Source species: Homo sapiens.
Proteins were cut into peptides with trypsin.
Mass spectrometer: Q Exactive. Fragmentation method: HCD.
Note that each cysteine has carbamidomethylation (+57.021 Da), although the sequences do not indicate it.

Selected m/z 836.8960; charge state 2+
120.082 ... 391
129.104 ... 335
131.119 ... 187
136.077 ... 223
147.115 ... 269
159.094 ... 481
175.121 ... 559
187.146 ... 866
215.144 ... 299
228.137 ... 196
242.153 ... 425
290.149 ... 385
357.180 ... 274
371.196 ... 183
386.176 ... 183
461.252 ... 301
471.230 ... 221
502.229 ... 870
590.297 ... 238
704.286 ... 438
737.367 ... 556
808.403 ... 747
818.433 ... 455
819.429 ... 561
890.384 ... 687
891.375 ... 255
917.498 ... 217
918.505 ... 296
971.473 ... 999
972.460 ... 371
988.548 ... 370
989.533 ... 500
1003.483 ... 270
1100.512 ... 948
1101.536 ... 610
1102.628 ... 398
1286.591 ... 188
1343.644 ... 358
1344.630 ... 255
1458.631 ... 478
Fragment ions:
* 120.082 = imm F
* 136.077 = imm Y
* 159.094 = imm W
* 175.121 = y1
* 187.146 = a2
* 215.144 = b2
* 461.252 = y5
* 590.297 = y6
* 737.367 = y7
* 808.403 = y8
* 971.473 = y9
* 1100.512 = y10
* 1286.591 = y11
* 1458.631 = y13
Potential peptides:
* TLDGWEYAFEGTAGR: secure
Elemental formula: C75H105N19O25
Calculated mass: 1671.7529 Da
Mass error: +14.7 ppm
Share of listed intensity explained: 43%
Bond coverage: 9 of 14
Protein match: Transmembrane 4 L6 family member 18 (TM4SF18, Q96CE8)
Neutral mass: 1671.777 Da
Order taken from the database: T1-L2, D3-G4, G11-G14